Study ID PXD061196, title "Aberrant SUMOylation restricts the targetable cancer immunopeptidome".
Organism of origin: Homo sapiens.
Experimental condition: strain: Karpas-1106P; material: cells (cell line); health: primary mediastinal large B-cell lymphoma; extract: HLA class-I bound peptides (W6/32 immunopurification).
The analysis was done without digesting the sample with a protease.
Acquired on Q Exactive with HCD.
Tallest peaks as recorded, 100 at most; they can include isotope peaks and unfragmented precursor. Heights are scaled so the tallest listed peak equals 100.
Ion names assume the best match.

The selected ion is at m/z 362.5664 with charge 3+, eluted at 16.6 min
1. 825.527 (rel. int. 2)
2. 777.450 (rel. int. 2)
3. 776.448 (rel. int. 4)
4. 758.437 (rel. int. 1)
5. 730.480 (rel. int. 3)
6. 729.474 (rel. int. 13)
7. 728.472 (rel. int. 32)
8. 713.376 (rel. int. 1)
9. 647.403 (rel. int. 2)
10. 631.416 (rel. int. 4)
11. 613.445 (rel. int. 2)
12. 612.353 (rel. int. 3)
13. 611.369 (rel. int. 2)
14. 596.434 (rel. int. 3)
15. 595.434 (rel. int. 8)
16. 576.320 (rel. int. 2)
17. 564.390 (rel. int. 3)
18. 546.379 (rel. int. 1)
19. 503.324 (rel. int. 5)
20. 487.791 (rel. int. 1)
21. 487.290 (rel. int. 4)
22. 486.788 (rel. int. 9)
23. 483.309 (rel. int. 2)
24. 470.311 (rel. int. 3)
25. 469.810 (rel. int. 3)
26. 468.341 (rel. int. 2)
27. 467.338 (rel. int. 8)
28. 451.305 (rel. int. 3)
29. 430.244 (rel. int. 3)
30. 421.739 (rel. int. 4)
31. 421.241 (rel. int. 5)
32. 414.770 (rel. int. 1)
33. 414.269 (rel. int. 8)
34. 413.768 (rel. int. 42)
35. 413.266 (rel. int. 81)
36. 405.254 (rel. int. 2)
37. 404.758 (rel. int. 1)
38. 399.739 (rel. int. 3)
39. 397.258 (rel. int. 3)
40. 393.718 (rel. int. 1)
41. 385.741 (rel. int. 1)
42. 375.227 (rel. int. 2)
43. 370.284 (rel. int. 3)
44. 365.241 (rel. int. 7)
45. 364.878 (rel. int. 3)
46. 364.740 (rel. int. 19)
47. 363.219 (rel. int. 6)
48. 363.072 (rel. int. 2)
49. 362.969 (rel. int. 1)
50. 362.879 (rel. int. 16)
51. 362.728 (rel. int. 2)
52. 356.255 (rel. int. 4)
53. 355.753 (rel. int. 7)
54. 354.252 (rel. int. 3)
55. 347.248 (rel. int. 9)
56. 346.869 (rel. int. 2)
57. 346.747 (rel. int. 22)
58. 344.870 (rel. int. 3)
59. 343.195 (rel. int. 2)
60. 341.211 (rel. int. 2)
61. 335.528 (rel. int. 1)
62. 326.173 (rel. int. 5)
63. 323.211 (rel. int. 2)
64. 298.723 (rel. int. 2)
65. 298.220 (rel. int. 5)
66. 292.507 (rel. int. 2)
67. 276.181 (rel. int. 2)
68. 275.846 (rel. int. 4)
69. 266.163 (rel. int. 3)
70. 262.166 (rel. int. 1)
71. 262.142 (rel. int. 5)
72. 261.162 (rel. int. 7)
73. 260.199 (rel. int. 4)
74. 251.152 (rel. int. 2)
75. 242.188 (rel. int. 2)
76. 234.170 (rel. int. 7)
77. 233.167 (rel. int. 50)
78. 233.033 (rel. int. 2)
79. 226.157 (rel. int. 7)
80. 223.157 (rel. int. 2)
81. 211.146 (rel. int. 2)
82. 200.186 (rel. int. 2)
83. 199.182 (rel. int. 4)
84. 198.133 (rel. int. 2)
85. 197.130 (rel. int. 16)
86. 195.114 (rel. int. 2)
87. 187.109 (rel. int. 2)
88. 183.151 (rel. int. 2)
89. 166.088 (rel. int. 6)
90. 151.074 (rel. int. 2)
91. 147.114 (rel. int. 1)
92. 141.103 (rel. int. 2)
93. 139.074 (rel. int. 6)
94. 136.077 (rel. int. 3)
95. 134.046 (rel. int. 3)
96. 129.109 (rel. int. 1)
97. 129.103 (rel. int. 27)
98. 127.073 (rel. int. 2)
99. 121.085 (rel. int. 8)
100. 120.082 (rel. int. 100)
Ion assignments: Imm-F = 120.082, Imm-F M+1 = 121.085, y(1) = 134.046, int LP-CO = 183.151, int PP = 195.114, int LP = 211.146, int PK = 226.157, a(2) = 233.167, a(2) M+1 = 234.170, int KI = 242.188, b(2) = 261.162, y(2) = 262.142, b(2) M+1 = 262.166, y(7)+++ = 275.846, y(7)+++ M+1 = 276.181, int PPK = 323.211, int PKK = 354.252, y(6)++ = 364.740, y(6)++ M+1 = 365.241, int KKI = 370.284, y(3) = 375.227, y(7)++ = 413.266, y(7)++ M+1 = 413.768, y(7)++ M+2 = 414.269, y(7)++ M+3 = 414.770, int PPKK = 451.305, int PKKI = 467.338, int PKKI M+1 = 468.341, y(8)++ = 469.810, y(8)++ M+1 = 470.311, y(4) = 503.324, int PPKKI = 564.390, int PKKIK = 595.434, int PKKIK M+1 = 596.434, y(5) = 631.416, y(6) = 728.472, y(6) M+1 = 729.474, y(6) M+2 = 730.480, y(7) = 825.527
ID: FLPPKKIKD
Match confidence: strong
Chemical formula: C53H88N12O12
Calculated mass: 1084.6645 Da
Error: +11.9 ppm
Intensity explained: 65%
Protein: Calreticulin (CALR, P27797)
Protein positions: 202-210
Neutral mass: 1084.677 Da